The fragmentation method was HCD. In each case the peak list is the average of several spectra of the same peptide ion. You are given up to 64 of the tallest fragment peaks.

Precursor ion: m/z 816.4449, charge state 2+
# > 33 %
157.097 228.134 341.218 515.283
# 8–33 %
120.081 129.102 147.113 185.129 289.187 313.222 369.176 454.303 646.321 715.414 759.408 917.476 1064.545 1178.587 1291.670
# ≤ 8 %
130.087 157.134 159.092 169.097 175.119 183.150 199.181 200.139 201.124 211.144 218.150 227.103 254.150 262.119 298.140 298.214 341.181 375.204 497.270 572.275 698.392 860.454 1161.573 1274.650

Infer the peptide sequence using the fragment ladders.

The precursor at m/z 816.4449, charge 2+, has a neutral mass of 1630.875 Da.

y ladder as read from the C-terminus, with water plus a proton (19.018) as the base:
y1 147.113: +128.095 = K
y2 218.150: +71.037 = A
y3 289.187: +71.037 = A
y5 515.283: +226.096 = tentatively E + P, order unknown
y6 646.321: +131.038 = M
y7 759.408: +113.087 = L/I
y8 860.454: +101.046 = T
y9 917.476: +57.022 = G
y10 1064.545: +147.069 = F
y11 1178.587: +114.042 = N
y12 1291.670: +113.083 = L/I
Delta (MH+ - last y): 340.21 = an open gap

b-ion ladder, read starting at the N-terminus, from a single proton (1.007):
b 157.097: +156.090 = tentatively R, or G + V, order unknown
b 228.134: +71.037 = A
b 341.218: +113.084 = L/I
b 454.303: +113.085 = L/I
b 715.414: +261.111 = tentatively F + N, order unknown

Partial sequence: [156.090]ALLNFGTLM[226.096]AAK. Mass does not tell L from I, so L stands for either.

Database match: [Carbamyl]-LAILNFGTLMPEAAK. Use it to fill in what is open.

Gap 156.090 -> [Carbamyl]-L (156.090)
Gap 226.096 -> PE (226.095)
Calculated mass 1630.875 Da; observed 1630.875 Da.

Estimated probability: 99%
Ions assigned: F immonium (120.081), a1 (129.102), y1-NH3 (130.087), y1 (147.113), b1 (157.097), int(AI-CO) (157.134), int(AI) (185.129), a2 (200.139), y2-NH3 (201.124), y2 (218.150), int(PE) (227.103), b2 (228.134), int(NF) (262.119), y3 (289.187), int(PEA) (298.140), int(AIL) (298.214), a3 (313.222), b3 (341.218), int(PEAA) (369.176), int(LNF) (375.204), b4 (454.303), y5-H2O (497.270), y5 (515.283), y6 (646.321), b6-NH3 (698.392), b6 (715.414), y7 (759.408), y8 (860.454), y9 (917.476), y10 (1064.545), y11 (1178.587), y12-NH3 (1274.650), y12 (1291.670)